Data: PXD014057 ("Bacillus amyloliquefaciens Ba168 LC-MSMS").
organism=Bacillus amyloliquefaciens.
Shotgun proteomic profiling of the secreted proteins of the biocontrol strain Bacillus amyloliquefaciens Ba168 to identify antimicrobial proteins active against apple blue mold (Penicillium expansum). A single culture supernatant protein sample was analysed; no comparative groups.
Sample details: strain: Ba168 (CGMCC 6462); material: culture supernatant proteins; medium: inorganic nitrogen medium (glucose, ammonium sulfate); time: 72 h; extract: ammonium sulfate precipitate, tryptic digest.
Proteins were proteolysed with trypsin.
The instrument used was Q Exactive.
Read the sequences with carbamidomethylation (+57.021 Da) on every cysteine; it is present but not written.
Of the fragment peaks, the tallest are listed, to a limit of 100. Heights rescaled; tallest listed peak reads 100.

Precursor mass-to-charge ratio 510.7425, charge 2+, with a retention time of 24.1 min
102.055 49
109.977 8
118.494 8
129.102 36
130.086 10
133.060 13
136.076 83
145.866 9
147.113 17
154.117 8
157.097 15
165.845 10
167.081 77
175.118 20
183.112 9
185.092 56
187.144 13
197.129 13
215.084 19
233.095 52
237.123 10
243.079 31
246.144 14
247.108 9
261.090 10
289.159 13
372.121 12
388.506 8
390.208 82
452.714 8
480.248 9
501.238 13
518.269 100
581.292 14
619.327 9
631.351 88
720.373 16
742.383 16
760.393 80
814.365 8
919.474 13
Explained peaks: 102.055 is a1, 175.118 is y1, 233.095 is a2, 243.079 is b2-H2O, 261.090 is b2, 289.159 is y2, 372.121 is b3-H2O, 390.208 is y3, 501.238 is y4-NH3, 518.269 is y4, 631.351 is y5, 742.383 is y6-H2O, 760.393 is y6
Candidates, best first:
  EMELQTNR	high
Mods: none | Chemical formula: C40H69N13O16S | Share of listed intensity explained: 52% | Cleavages seen: 6 of 7 | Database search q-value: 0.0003 | Observed mass: 1019.470 Da